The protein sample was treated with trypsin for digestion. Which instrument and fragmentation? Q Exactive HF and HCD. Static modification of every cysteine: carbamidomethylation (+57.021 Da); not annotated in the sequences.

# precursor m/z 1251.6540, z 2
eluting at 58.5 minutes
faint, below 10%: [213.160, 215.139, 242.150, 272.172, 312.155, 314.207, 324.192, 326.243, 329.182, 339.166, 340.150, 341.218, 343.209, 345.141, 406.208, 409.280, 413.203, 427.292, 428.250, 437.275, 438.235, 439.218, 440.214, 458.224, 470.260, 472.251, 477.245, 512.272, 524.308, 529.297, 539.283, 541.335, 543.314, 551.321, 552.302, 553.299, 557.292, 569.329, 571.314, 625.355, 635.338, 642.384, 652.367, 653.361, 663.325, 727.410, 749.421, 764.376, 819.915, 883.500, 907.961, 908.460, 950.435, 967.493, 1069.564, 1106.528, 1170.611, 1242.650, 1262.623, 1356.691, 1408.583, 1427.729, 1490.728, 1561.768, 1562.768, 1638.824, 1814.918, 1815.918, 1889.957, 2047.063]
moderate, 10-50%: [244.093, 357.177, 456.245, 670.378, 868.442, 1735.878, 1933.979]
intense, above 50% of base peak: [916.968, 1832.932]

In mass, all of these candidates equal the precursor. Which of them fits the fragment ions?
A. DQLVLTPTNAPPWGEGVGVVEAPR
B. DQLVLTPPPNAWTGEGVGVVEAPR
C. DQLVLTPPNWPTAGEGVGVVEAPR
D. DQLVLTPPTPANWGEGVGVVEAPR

B, namely DQLVLTPPPNAWTGEGVGVVEAPR. Count the b and y ions that match: 19 for A, 24 for B, 21 for C and 21 for D.

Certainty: almost certain
Explained peaks: {"LV internal": 213.160, "LT internal": 215.139, "QL internal": 242.150, "b2": 244.093, "y2": 272.172, "VLT internal": 314.207, "LVL internal": 326.243, "a3": 329.182, "b3-H2O": 339.166, "b3-NH3": 340.150, "QLV internal": 341.218, "y3": 343.209, "TGEG internal": 345.141, "b3": 357.177, "PPPN internal": 406.208, "LVLT internal": 427.292, "a4": 428.250, "b4-H2O": 438.235, "b4-NH3": 439.218, "b4": 456.245, "y4": 472.251, "PPPNA internal": 477.245, "a5": 541.335, "b5-H2O": 551.321, "b5-NH3": 552.302, "b5": 569.329, "y5": 571.314, "a6": 642.384, "b6-H2O": 652.367, "PPPNAW internal": 663.325, "b6": 670.378, "y7": 727.410, "b7-H2O": 749.421, "y16++": 819.915, "y17++": 868.442, "y9": 883.500, "y18-H2O++": 907.961, "y18-NH3++": 908.460, "y18++": 916.968, "y19++": 967.493, "y11": 1069.564, "y12": 1170.611, "prec-H2O++": 1242.650, "y13": 1356.691, "y14": 1427.729, "y16": 1638.824, "y17": 1735.878, "b18-H2O": 1814.918, "b18-H2O M+1": 1815.918, "b18": 1832.932, "y19": 1933.979, "y20": 2047.063}